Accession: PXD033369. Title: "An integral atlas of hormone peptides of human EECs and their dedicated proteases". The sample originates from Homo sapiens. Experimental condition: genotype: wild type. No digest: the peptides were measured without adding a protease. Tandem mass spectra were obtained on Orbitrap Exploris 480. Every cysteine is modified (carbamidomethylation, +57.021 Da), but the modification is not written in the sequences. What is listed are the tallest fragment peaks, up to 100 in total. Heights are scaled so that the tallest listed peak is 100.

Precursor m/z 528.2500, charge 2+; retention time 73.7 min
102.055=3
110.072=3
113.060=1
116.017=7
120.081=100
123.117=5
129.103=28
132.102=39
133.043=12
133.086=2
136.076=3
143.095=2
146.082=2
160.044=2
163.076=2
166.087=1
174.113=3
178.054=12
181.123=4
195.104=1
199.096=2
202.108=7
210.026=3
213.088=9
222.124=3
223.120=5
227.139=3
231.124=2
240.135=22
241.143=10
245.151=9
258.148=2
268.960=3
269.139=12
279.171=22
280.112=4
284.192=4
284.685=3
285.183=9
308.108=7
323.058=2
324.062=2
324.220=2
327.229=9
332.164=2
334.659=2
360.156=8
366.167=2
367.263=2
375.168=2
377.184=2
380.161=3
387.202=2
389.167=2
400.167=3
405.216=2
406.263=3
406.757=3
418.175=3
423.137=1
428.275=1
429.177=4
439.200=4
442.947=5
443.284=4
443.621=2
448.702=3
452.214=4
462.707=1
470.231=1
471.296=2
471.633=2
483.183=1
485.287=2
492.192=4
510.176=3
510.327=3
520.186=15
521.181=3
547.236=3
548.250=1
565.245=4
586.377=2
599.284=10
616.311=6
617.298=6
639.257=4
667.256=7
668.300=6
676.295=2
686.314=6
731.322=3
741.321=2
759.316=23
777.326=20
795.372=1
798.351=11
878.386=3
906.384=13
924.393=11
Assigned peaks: y1 132.102, y2 279.171, y3 439.200, y6 798.351, b2 258.148, b4 470.231, b5 617.298, b6 777.326, b6++ 389.167, b7 924.393, b7++ 462.707, b2-H2O 240.135, b4-H2O 452.214, b5-H2O 599.284, b6-H2O 759.316, b6-H2O++ 380.161, b7-H2O 906.384, a1 102.055, int. PD 213.088, int. FC-CO 280.112, int. FC 308.108, int. PDF 360.156, int. DFC 423.137, int. PDFC 520.186, int. PDFCF 667.256, imm(F) 120.081, imm(C(cam)) 133.043
Plausible peptides: {"EKPDFCFL": "98%"}
Cleavages seen: 5 of 7
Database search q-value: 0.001
Taxon: Homo sapiens
Neutral mass: 1054.485 Da
Residues whose order the peaks leave open: E1-K2, P3-D4